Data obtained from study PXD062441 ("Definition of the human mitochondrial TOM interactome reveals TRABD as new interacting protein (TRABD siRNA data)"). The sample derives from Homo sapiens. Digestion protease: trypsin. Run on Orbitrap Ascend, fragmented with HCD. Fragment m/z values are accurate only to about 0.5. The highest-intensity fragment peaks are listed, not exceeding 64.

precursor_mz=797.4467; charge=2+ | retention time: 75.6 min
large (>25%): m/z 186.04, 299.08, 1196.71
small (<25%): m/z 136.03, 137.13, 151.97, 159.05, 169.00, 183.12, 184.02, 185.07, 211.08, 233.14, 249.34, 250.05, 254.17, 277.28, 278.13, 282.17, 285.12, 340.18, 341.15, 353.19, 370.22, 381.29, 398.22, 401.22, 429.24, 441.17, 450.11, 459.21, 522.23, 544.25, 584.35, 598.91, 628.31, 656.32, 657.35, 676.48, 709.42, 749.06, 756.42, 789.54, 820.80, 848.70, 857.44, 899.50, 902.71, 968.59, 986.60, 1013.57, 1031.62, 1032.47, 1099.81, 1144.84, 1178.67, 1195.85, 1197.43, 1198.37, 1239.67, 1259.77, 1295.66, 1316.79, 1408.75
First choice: GQLVPLETVLDMLR[Label:13C(6)15N(4)] (almost certain, 99%)
Formula: C64[13C]6H122N14[15N]4O21S; Calculated mass: 1592.8835 Da; Precursor mass error: -2.9 ppm; Explained intensity: 68%; Cleavages seen: 10 of 13; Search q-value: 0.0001; Protein: Adenylate kinase isoenzyme 1 (AK1, P00568); Residues: 64-77; Species: Homo sapiens; Order taken from the database: G1-Q2, P5-L6, M12-L13
Peak assignments: 185.07 [y1], 429.24 [y3], 544.25 [y4], 657.35 [y5], 756.42 [y6], 857.44 [y7], 986.60 [y8], 1196.71 [y10], 598.91 [y10++], 1295.66 [y11], 1408.75 [y12], 186.04 [b2], 299.08 [b3], 398.22 [b4], 968.59 [y8-H2O], 1178.67 [y10-H2O], 169.00 [b2-NH3], 282.17 [b3-NH3], 381.29 [b4-NH3], 370.22 [a4]